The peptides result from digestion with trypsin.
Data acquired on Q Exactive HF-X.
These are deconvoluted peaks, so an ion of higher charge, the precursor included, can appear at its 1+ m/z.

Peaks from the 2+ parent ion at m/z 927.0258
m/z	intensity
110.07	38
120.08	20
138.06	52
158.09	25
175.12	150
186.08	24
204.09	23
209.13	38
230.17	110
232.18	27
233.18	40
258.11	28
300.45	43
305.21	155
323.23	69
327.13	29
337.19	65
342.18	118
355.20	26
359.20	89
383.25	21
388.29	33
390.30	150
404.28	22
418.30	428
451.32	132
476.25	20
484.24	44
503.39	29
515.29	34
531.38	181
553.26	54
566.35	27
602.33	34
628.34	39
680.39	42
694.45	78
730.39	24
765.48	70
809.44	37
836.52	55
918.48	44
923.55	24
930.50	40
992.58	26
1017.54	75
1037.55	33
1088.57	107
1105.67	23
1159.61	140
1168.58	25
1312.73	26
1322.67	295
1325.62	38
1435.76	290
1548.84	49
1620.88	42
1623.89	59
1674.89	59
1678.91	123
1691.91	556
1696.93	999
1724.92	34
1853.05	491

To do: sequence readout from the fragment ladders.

Precursor (2+) at m/z 927.0258: neutral mass 1852.037 Da.

The y ladder begins at 19.018 (water plus a proton) and is read from the C-terminus:
y1 175.12: +156.10 = R
y3 359.20: +184.08 = possibly P + S (order not shown)
y ion 515.29: +156.09 = possibly R, or G + V (order not shown)
y ion 602.33: +87.04 = S
y ion 730.39: +128.06 = Q
y ion 930.50: +200.11 = possibly L/I + S, or T + V (order not shown)
y ion 1017.54: +87.04 = S
y ion 1088.57: +71.03 = A
y ion 1159.61: +71.04 = A
y ion 1322.67: +163.06 = Y
y ion 1435.76: +113.09 = L/I
Last y ion to whole peptide (MH+): 417.28 = L/I with the terminal +304.21

From the N-terminus, the b series, with one proton (1.007) as its origin:
b1 418.30: +417.29 = L/I with the terminal +304.21
b2 531.38: +113.08 = L/I
b3 694.45: +163.07 = Y
b4 765.48: +71.03 = A
b5 836.52: +71.04 = A
b6 923.55: +87.03 = S

That gives [+304.2071]-LLYAAS(200.11 Da)QS(156.09 Da)(184.08 Da)R; these steps do not settle the rest. I and L are not distinguished.

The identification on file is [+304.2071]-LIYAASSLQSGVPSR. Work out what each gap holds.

200.11 = SL (calculated 200.116)
156.09 = GV (calculated 156.090)
184.08 = PS (calculated 184.085)
The whole peptide comes to 1852.038 Da, against 1852.037 measured.

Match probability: 99%
Fragment ions: 158.09 y1-NH3, 175.12 y1, 305.21 intact tag, 342.18 y3-NH3, 359.20 y3, 390.30 a1, 418.30 b1, 503.39 a2, 515.29 y5, 531.38 b2, 602.33 y6, 694.45 b3, 730.39 y7, 765.48 b4, 836.52 b5, 923.55 b6, 930.50 y9, 992.58 b7-H2O, 1017.54 y10, 1088.57 y11, 1105.67 b8-H2O, 1159.61 y12, 1322.67 y13, 1435.76 y14, 1853.05 precursor